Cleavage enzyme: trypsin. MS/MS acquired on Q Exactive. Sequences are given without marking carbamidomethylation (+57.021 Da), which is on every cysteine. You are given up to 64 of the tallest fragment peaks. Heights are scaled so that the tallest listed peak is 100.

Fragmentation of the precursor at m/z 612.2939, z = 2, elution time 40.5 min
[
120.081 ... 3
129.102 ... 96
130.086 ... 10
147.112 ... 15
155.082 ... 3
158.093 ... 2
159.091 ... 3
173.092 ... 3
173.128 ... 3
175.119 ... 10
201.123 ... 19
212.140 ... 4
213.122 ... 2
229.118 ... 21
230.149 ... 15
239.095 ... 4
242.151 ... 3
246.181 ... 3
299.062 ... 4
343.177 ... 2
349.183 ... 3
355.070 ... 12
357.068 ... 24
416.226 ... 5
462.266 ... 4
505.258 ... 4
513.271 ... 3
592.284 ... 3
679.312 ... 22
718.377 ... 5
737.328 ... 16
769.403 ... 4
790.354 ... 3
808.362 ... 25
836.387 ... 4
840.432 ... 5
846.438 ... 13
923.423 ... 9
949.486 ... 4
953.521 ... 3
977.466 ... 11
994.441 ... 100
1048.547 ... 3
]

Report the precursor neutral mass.
That works out to 1222.573 Da: (m/z − 1.00728) × 2.

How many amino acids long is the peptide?
10 amino acid residues.

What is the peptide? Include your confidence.
TKWESSSWGR
Confidence in the match: near certain, 99%

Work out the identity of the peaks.
y(1) at 175.119; y(4) at 505.258; y(5) at 592.284; y(6) at 679.312; y(7) at 808.362; y(8) at 994.441; b(2) at 230.149; b(3) at 416.226; y(1)-NH3 at 158.093; y(7)-H2O at 790.354; b(2)-H2O at 212.140; b(2)-NH3 at 213.122; Imm-W at 159.091

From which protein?
Large ribosomal subunit protein eL14 domain-containing protein (LOC101265930, A0A3Q7GMW4), residues 82 to 91.

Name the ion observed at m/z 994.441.
At m/z 994.441 the ion is y(8), which denotes the last 8 residues (WESSSWGR), charge 1+.

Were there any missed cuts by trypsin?
The sequence shows 1: after K2.

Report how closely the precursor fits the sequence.
The expected m/z is 612.2938, making the error +0.1 ppm.